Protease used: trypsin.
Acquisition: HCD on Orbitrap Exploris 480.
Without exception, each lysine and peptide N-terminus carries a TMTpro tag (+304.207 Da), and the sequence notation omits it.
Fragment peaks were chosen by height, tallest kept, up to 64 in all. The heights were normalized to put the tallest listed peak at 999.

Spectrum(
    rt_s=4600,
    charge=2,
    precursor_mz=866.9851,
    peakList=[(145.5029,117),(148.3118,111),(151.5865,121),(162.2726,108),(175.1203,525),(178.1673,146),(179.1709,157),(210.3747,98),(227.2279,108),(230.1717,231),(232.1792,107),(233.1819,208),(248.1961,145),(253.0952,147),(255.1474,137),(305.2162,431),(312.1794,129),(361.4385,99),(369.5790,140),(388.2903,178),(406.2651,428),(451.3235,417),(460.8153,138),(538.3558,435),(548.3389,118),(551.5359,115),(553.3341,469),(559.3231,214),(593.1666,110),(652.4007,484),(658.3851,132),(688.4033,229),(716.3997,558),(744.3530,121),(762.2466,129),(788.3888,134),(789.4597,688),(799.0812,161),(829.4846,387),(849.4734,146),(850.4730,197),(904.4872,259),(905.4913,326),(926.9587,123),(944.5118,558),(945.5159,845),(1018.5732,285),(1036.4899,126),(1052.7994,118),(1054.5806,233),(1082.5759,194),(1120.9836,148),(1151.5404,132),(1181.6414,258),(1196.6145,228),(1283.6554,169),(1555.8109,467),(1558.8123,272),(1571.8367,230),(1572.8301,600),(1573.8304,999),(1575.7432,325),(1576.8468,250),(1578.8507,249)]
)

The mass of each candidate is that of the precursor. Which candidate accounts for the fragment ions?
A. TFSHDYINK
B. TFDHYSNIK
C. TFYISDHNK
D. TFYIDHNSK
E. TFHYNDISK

TFYIDHNSK, choice D.

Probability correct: 99%
Assigned peaks:
789.46 → y4
716.40 → b3
944.51 → b5
652.40 → y3
553.33 → b2
538.36 → y2
305.22 → cleaved tag
406.27 → b1
451.32 → y1
829.48 → b4
904.49 → y5
688.40 → a3